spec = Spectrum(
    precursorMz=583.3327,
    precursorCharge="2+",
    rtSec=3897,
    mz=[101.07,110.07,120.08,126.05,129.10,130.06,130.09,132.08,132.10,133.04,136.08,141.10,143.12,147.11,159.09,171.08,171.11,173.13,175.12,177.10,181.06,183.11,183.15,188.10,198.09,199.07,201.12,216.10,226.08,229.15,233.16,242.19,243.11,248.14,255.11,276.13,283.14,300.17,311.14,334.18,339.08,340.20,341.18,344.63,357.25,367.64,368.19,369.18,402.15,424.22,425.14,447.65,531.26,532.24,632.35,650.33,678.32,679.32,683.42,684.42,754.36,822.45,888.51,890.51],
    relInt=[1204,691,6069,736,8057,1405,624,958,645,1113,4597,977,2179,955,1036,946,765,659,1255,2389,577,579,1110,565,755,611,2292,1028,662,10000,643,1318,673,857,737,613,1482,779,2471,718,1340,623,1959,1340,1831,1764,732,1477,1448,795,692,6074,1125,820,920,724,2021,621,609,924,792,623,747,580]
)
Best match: QSGLYFIKPL
Certainty: 70%
Competing matches: something unlisted, probability 30%
Precursor neutral mass: 1164.651 Da
What each peak is: 229.15 [y2] | 120.08 [imm(F)] | 136.08 [imm(Y)] | 678.32 [b6-H2O] | 357.25 [y3] | 369.18 [b4-NH3] | 101.07 [a1] | 531.26 [b5-H2O] | 216.10 [b2] | 532.24 [b5-NH3] | 424.22 [internal LYF] | 198.09 [b2-H2O] | 255.11 [b3-H2O] | 368.19 [b4-H2O] | 334.18 [internal GLY] | 132.10 [y1] | 679.32 [b6-NH3] | 199.07 [b2-NH3] | 188.10 [a2]

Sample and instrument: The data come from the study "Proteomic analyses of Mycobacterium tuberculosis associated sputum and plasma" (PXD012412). Organisms in this study: Mycobacterium tuberculosis and Homo sapiens. Sample details: extract: FASP tryptic digest. Protein digestion was performed with trypsin. The instrument in this experiment was Q Exactive; ions were fragmented by HCD.